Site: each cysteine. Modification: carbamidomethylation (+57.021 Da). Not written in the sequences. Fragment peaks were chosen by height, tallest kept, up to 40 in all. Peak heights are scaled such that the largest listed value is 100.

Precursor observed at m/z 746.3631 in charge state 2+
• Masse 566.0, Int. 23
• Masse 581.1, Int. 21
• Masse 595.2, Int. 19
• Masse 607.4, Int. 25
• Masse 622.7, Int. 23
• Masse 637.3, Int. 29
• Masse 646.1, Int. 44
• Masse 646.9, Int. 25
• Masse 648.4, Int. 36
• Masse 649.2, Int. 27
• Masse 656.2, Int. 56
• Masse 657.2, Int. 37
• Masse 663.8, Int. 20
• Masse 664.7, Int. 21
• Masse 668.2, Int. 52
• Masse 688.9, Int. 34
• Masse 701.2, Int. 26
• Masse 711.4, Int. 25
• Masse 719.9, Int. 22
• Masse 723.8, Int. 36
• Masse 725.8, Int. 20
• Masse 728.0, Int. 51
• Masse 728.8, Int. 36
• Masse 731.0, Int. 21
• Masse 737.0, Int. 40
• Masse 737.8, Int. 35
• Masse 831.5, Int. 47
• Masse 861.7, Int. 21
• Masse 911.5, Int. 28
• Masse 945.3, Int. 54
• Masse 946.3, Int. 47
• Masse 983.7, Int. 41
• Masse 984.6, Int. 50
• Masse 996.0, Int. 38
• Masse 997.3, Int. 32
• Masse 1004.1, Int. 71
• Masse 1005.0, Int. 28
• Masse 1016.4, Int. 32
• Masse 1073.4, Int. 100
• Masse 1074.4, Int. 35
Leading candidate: LSSMGANYSSYLAK - 99%
Mods: none; Molecular formula: C65H102N16O22S; Calculated mass: 1490.7075 Da; Precursor error: +2.8 ppm; Observed mass: 1490.712 Da; Specificity: one end was not made by the enzyme
Annotation:
• Masse 566.0, Int. 23 ?
• Masse 581.1, Int. 21 y5
• Masse 595.2, Int. 19 ?
• Masse 607.4, Int. 25 ?
• Masse 622.7, Int. 23 ?
• Masse 637.3, Int. 29 ?
• Masse 646.1, Int. 44 ?
• Masse 646.9, Int. 25 ?
• Masse 648.4, Int. 36 ?
• Masse 649.2, Int. 27 ?
• Masse 656.2, Int. 56 ?
• Masse 657.2, Int. 37 ?
• Masse 663.8, Int. 20 ?
• Masse 664.7, Int. 21 ?
• Masse 668.2, Int. 52 y6
• Masse 688.9, Int. 34 ?
• Masse 701.2, Int. 26 ?
• Masse 711.4, Int. 25 ?
• Masse 719.9, Int. 22 ?
• Masse 723.8, Int. 36 ?
• Masse 725.8, Int. 20 ?
• Masse 728.0, Int. 51 ?
• Masse 728.8, Int. 36 ?
• Masse 731.0, Int. 21 ?
• Masse 737.0, Int. 40 prec-18(2+)
• Masse 737.8, Int. 35 ?
• Masse 831.5, Int. 47 y7
• Masse 861.7, Int. 21 ?
• Masse 911.5, Int. 28 b9
• Masse 945.3, Int. 54 y8
• Masse 946.3, Int. 47 ?
• Masse 983.7, Int. 41 ?
• Masse 984.6, Int. 50 ?
• Masse 996.0, Int. 38 ?
• Masse 997.3, Int. 32 ?
• Masse 1004.1, Int. 71 ?
• Masse 1005.0, Int. 28 ?
• Masse 1016.4, Int. 32 y9
• Masse 1073.4, Int. 100 y10
• Masse 1074.4, Int. 35 y10 M+1

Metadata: Proteolysis was carried out with trypsin. Precursor fragmentation: CID. Low-resolution MS/MS; allow 0.5 m/z on fragment masses.